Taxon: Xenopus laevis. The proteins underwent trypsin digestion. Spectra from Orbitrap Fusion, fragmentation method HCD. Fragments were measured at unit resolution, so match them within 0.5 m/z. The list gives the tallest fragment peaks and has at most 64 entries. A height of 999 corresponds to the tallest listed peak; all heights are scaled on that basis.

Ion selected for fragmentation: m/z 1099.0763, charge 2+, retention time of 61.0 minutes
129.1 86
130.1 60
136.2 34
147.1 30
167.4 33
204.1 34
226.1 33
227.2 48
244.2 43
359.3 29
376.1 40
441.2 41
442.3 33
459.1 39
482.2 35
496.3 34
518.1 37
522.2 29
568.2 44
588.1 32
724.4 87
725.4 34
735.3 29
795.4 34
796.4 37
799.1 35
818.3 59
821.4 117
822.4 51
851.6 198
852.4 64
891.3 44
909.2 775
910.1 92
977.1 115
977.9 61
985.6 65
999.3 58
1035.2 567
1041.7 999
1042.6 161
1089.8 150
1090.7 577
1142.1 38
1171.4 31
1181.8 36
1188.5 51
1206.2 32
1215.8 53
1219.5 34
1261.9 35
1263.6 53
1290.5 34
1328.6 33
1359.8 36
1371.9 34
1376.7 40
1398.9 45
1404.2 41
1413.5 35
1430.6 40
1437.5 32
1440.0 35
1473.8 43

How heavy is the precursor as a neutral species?
It is 2196.138 Da, since (m/z − 1.00728) × 2 gives that value.

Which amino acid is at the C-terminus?
K, lysine.

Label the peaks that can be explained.
129.1	y1-H2O+
147.1	y1+
482.2	b4+
496.3	y4+
724.4	b6+ or y6+
821.4	y7+
822.4	y7+ 13C
851.6	b16++
909.2	b17++
1035.2	y9+
1041.7	y19++
1089.8	p-H2O++
1263.6	b12+
1359.8	b13-NH3+
1376.7	b13+

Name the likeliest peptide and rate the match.
DLPRIEGRPGATLPPMDFSK
Confidence in the match: very strong
Not ruled out: none

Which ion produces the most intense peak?
Identity of m/z 1041.7: y19++ - the last 19 residues (LPRIEGRPGATLPPMDFSK), charge 2+.

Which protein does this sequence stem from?
Pyruvate carboxylase (pc.L, A0A974D4L2), residues 970 to 989.

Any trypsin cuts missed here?
1, namely after R4.

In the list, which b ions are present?
b4, b12, b13, b16 and b17.